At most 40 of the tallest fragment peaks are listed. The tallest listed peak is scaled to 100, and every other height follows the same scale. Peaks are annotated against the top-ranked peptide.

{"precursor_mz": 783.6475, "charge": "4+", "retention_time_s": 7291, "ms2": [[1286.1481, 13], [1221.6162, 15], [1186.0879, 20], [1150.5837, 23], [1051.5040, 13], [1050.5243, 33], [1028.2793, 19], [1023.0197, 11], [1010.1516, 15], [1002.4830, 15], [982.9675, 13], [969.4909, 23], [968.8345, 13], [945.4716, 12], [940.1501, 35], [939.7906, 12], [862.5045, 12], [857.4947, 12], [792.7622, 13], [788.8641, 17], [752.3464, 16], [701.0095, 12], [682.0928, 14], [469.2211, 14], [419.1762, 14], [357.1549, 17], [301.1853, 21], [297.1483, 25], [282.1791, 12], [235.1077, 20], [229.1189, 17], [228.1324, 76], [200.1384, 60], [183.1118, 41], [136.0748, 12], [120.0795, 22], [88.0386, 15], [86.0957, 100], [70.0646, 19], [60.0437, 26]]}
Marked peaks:
mz,ion
301.1853,y3 +PGK
788.8641,y15^2
945.4716,y18^2 +ALE
1050.5243,y20^2 +PL
1150.5837,y22^2 +SL
1186.0879,y23^2 +A
1221.6162,y24^2 +A
1286.1481,y25^2 +E
228.1324,b2 +NL
200.1384,a2
229.1189,int(VE)
235.1077,int(SF)
282.1791,int(PLA)
60.0437,S immonium
70.0646,P immonium
86.0957,L/I immonium
120.0795,F immonium
136.0748,Y immonium
What it could be:
#1 NLSFVEAASLPLALETAYGGLELAQFSPGK with a potassium ion in place of a proton (+37.956 Da) (unlocalised)	weak
Neutral mass: 3130.561 Da

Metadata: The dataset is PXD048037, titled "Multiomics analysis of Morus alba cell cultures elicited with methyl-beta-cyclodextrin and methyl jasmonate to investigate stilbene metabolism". The sample material stems from Morus alba. Sample details: material: suspension culture cells; extract: total protein, phenol extraction, tryptic digest; time: 72 h. Enzymatic digestion was performed using trypsin. Which instrument and fragmentation? 6550 iFunnel Q-TOF LC/MS and CID.